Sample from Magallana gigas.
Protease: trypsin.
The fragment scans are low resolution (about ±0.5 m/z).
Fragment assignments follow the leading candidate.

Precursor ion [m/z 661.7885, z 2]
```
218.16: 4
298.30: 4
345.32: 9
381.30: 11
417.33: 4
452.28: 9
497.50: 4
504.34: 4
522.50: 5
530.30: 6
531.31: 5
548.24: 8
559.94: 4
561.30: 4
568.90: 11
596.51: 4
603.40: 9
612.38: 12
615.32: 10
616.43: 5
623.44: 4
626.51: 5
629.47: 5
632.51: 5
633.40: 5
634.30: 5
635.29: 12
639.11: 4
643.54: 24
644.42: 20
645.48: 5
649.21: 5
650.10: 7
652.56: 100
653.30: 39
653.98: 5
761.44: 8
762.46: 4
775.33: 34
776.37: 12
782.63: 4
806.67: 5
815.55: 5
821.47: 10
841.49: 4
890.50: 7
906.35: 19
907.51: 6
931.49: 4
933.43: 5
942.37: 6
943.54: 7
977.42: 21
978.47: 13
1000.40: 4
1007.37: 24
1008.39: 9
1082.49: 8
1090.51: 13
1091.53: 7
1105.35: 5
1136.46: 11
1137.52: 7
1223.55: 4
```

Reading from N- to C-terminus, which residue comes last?
Residue: lysine (K).

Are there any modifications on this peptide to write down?
Yes, record carbamidomethylation on C6.

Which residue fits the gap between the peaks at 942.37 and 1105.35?
The observed gap, 162.98, agrees with the residue mass of tyrosine (Y), 163.06.

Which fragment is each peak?
218.16 (y2 +AK); 381.30 (y3 +Y); 452.28 (y4 +A); 615.32 (y5 +Y); 775.33 (y6 +C(cam)); 906.35 (y7 +M); 1007.37 (y8 +T); 504.34 (y8++); 1136.46 (y9 +E); 568.90 (y9++); 1223.55 (y10 +S); 612.38 (y10++); 417.33 (b4); 548.24 (b5 +M); 942.37 (b8 +C(cam)YA); 1105.35 (b9 +Y); 603.40 (y10-H2O++); 530.30 (b5-H2O); 652.56 (precursor-H2O++); 616.43 (y5 13C); 776.37 (y6 13C); 907.51 (y7 13C); 1008.39 (y8 13C); 1137.52 (y9 13C)

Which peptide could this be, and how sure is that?
1. VSETMC(cam)YAYAK | confident, 99%

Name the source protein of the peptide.
UDP-glucuronic acid decarboxylase 1 (A0A8W8IFL0), residues 251 to 261; the same sequence is also encoded elsewhere (other genes: 2).